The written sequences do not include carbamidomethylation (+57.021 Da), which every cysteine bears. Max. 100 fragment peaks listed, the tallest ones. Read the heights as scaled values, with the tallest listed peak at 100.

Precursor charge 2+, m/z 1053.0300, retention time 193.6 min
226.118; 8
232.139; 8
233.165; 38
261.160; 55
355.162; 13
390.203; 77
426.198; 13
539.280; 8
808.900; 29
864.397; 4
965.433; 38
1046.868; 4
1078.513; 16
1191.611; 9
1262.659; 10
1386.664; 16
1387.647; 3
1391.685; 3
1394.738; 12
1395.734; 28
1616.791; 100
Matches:
1. FLEVPQEALITTMQDNQK	99%
Modifications: none
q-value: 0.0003
From protein: Glycine--tRNA ligase beta subunit (glyS, Q88RR9)
Protein's organism: Pseudomonas putida
Peak annotations: y7 (864.40), y8 (965.43), y9 (1078.51), y10 (1191.61), y11 (1262.66), y12 (1391.69), y14 (1616.79), y14++ (808.90), b2 (261.16), b3 (390.20), a2 (233.17), int(PQ) (226.12), int(PQE) (355.16), int(PQEA) (426.20), int(PQEAL) (539.28)

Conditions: Species sampled: Pseudomonas putida KT2440. Protein digestion was performed with trypsin. The instrument in this experiment was LTQ Orbitrap XL.